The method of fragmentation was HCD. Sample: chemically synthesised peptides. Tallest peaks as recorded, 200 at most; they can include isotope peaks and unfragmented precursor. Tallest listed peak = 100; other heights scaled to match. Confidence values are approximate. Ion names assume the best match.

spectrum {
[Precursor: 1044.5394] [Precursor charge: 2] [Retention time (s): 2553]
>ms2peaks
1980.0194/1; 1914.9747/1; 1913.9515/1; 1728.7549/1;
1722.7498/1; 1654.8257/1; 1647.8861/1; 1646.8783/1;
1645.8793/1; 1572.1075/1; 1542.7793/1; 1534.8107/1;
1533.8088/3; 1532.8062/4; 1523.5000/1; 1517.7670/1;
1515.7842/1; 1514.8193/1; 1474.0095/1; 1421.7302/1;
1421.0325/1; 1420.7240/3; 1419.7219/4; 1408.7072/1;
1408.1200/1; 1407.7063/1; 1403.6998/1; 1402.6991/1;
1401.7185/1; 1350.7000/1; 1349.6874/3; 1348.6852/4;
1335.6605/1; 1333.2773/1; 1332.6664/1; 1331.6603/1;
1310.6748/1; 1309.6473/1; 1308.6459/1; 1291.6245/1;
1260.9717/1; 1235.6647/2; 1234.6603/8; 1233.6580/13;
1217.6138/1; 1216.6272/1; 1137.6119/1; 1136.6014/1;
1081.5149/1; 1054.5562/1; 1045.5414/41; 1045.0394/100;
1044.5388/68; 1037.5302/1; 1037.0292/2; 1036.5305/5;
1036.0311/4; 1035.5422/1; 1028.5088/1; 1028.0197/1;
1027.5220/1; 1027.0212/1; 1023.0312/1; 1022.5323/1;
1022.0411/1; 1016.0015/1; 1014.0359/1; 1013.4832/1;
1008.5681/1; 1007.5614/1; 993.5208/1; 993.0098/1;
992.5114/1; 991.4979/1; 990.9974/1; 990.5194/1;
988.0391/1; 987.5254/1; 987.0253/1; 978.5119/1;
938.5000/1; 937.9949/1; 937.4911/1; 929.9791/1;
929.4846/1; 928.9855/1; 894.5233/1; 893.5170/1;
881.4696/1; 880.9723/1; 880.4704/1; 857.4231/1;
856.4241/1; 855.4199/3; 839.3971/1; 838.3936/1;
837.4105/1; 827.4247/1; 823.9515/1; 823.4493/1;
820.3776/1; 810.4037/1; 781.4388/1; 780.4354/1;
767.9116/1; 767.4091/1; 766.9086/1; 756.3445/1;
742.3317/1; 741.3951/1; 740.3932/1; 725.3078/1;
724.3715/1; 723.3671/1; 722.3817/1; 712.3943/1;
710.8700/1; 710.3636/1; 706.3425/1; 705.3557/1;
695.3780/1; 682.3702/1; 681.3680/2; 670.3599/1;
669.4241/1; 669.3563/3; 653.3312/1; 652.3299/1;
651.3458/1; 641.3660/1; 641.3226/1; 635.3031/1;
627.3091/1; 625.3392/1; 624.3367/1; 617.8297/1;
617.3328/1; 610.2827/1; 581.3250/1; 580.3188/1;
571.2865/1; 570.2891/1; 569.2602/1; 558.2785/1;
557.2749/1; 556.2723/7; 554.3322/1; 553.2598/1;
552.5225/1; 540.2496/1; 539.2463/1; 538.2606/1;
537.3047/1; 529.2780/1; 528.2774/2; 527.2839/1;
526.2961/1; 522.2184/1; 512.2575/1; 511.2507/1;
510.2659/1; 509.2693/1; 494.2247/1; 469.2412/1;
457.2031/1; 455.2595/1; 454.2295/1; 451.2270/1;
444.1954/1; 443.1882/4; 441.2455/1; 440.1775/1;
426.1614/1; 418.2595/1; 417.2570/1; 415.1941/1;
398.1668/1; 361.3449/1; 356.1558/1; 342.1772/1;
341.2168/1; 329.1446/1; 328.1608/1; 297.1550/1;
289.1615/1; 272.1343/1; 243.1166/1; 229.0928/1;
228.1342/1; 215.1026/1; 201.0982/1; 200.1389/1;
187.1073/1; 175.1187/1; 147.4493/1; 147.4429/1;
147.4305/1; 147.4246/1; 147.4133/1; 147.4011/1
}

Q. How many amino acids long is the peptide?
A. Residue count: 18.

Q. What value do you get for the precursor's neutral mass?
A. 2087.064 Da, where the mass equals 2 times (m/z − 1.00728).

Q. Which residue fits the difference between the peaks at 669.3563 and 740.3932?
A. Gap: 71.0369 | Match: alanine (A) | Residue mass: 71.0371

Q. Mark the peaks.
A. y1 175.12, a2 187.11, internal NI-28 200.14, internal NN-28 201.10, b2 215.10, internal NI 228.13, internal NN 229.09, y2-17 272.13, y2 289.16, internal VNN 328.16, b3 329.14, internal NIL 341.22, internal NNI 342.18, a4 415.19, y3 417.26, y3 M+1 418.26, b4-17 426.16, internal VNNI 441.25, b4 443.19, b4 M+1 444.20, internal PENI 454.23, internal NNIL 455.26, a5 528.28, a5 M+1 529.28, b5-18 538.26, b5-17 539.25, b5-17 M+1 540.25, b5 556.27, b5 M+1 557.27, b5 M+2 558.28, y4 580.32, y4 M+1 581.33, y10(2+) 617.33, y10(2+) M+1 617.83, a6 641.37, b6-18 651.35, b6-17 652.33, b6-17 M+1 653.33, b6 669.36, b6 M+1 670.36, y5 681.37, y5 M+1 682.37, y12(2+) 710.36, y12(2+) M+1 710.87, a7 712.39, b7-18 722.38, b7-17 723.37, b7-17 M+1 724.37, b7 740.39, b7 M+1 741.40, y13(2+) 766.91, y13(2+) M+1 767.41, y13(2+) M+2 767.91, y6 780.44, y6 M+1 781.44, y14(2+) 823.45, y14(2+) M+1 823.95, a8 827.42, b8-18 837.41, b8-17 838.39, b8-17 M+1 839.40, b8 855.42, b8 M+1 856.42, b8 M+2 857.42, y15(2+) 880.47, y15(2+) M+1 880.97, y15(2+) M+2 881.47, y7 893.52, y7 M+1 894.52, y16-17(2+) 928.99, y16-17(2+) M+1 929.48, y16-17(2+) M+2 929.98, y16(2+) 937.49, y16(2+) M+1 937.99, y16(2+) M+2 938.50, y17-17(2+) 978.51, y17(2+) 987.03, y17(2+) M+1 987.53, y8 1007.56, y8 M+1 1008.57, precursor-18(2+) 1035.54, precursor-17(2+) 1036.03, precursor-17(2+) M+1 1036.53, precursor-17(2+) M+2 1037.03, precursor-17(2+) M+3 1037.53, precursor(2+) 1044.54, precursor(2+) M+1 1045.04, precursor(2+) M+2 1045.54, b10 1081.51, y9 1136.60, y9 M+1 1137.61, y10-17 1216.63, y10 1233.66, y10 M+1 1234.66, y10 M+2 1235.66, b12-17 1291.62, b12 1308.65, b12 M+1 1309.65, y11-17 1331.66, y11-17 M+1 1332.67, y11 1348.69, y11 M+1 1349.69, y11 M+2 1350.70, y12-18 1401.72, y12-17 1402.70, y12-17 M+1 1403.70, b13 1407.71, b13 M+1 1408.71, y12 1419.72, y12 M+1 1420.72, y12 M+2 1421.73, y13-17 1515.78, y13 1532.81, y13 M+1 1533.81, y13 M+2 1534.81, y14 1645.88, y14 M+1 1646.88, y14 M+2 1647.89, b17 1913.95

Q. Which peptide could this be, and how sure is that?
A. DVNNILADPENIVTYKNR (firm)

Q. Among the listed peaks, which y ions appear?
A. y1, y2, y3, y4, y5, y6, y7, y8, y9, y10, y11, y12, y13, y14, y15, y16 and y17.

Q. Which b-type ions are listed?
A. b2, b3, b4, b5, b6, b7, b8, b10, b12, b13 and b17.